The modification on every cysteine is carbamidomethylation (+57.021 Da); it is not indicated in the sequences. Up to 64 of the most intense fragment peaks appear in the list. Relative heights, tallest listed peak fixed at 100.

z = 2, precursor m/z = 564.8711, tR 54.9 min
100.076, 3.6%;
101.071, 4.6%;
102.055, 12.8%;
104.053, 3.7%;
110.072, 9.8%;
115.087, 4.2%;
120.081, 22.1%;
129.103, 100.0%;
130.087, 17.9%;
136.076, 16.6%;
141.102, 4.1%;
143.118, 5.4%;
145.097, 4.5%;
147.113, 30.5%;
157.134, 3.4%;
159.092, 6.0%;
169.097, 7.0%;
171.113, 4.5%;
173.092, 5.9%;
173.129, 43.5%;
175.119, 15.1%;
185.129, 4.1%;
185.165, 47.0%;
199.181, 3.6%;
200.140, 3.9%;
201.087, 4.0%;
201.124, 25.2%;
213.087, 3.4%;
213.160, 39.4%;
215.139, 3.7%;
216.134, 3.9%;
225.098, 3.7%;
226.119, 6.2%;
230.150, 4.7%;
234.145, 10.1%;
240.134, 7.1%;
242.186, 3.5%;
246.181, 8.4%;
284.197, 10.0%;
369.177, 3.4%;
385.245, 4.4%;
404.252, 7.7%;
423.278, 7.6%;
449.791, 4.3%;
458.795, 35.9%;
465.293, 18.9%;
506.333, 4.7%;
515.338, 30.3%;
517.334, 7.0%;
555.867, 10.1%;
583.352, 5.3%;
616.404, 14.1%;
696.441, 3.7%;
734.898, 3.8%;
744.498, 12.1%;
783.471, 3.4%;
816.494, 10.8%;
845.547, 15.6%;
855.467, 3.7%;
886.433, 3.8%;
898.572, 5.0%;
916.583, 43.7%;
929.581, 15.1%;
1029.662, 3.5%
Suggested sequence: VIATKVLGTVK
Confidence: 70%
Lower-ranked matches: VLATKVLGTVK (30%)
I/L variants: identical fragment masses.
Measured neutral mass: 1127.728 Da
Annotation (top candidate): 147.113 y1 +K, 246.181 y2 +V, 404.252 y4 +GT, 517.334 y5 +L, 616.404 y6 +V, 744.498 y7 +K, 845.547 y8 +T, 423.278 y8++, 916.583 y9 +A, 458.795 y9++, 1029.662 y10 +I, 515.338 y10++, 213.160 b2 +VI, 284.197 b3 +A, 385.245 b4 +T, 129.103 y1-H2O, 130.087 y1-NH3, 898.572 y9-H2O, 449.791 y9-H2O++, 506.333 y10-H2O++, 185.165 a2, 555.867 prec-H2O++, 143.118 internal LG-CO, 145.097 internal AT-CO, 157.134 internal IA-CO, 171.113 internal LG, 173.092 internal AT, 173.129 internal TV-CO, 185.129 internal IA, 201.124 internal TV, 230.150 internal TK

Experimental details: Sample source (organism): Homo sapiens. Sample conditions: strain: K562; material: cytoplasmic fraction; extract: total protein; method: nanoLC-MS/MS Q Exactive Plus, data-dependent. enzyme=trypsin. Fragmentation type: HCD.